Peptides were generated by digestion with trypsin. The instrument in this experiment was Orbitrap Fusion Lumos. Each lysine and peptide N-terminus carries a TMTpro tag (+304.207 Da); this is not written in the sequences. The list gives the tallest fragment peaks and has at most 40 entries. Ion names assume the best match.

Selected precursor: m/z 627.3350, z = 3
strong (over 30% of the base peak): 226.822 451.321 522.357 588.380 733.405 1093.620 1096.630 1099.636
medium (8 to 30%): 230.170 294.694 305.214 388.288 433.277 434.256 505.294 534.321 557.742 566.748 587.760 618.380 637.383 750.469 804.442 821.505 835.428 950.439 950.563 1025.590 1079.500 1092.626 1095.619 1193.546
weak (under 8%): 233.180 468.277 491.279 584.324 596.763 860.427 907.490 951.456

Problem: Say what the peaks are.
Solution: y2 2+ (294.694), intact tag (305.214), b1 (433.277), y1 (451.321), b2 (534.321), y2 (588.380), b4 (835.428), b6 (1079.500), b7 (1193.546)

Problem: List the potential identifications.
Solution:
1. QTWDDENVHK 90%

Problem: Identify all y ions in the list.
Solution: y1 and y2.

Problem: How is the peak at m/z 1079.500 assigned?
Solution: The peak at m/z 1079.500 is assigned to b6, which represents the first 6 residues (QTWDDE), charge 1+.